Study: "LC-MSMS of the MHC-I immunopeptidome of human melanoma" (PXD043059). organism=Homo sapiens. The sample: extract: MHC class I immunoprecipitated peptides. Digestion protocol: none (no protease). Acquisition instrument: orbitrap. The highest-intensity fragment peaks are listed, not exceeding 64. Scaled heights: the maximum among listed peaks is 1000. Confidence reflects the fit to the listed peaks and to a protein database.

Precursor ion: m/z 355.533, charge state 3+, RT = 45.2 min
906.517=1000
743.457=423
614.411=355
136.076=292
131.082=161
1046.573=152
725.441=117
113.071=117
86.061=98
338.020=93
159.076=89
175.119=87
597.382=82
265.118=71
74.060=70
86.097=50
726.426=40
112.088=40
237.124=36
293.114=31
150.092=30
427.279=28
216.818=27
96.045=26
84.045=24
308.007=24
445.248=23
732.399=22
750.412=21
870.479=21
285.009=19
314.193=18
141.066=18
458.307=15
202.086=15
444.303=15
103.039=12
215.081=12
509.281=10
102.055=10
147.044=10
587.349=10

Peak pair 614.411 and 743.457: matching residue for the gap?
A residue mass of 129.043, that of glutamate (E), matches the observed gap of 129.046.

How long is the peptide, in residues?
Residues: 9.

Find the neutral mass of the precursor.
Neutral mass: 1063.577 Da; formula: (m/z − 1.00728) × 3.

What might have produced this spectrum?
GTYEGLLRR
Match probability: 0.99
Also possible: -

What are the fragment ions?
906.517 [y7]; 743.457 [y6]; 614.411 [y5]; 136.076 [Y immonium]; 131.082 [a2]; 725.441 [y6-H2O]; 159.076 [b2]; 175.119 [y1]; 597.382 [y5-NH3]; 265.118 [internal TY]; 74.060 [T immonium]; 86.097 [L/I immonium]; 726.426 [y6-NH3]; 112.088 [R-NH3 immonium]; 237.124 [internal TY-CO]; 293.114 [internal YE]; 427.279 [y3-NH3]; 84.045 [E-H2O immonium]; 445.248 [y7-NH3 2+]; 314.193 [y2-NH3]; 141.066 [b2-H2O]; 444.303 [y3]; 102.055 [E immonium]

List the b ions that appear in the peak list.
b2.

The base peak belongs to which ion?
The peak at m/z 906.517 is y7: the last 7 residues (YEGLLRR), charge 1+.

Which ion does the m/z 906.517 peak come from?
At m/z 906.517 the ion is y7, which denotes the last 7 residues (YEGLLRR), charge 1+.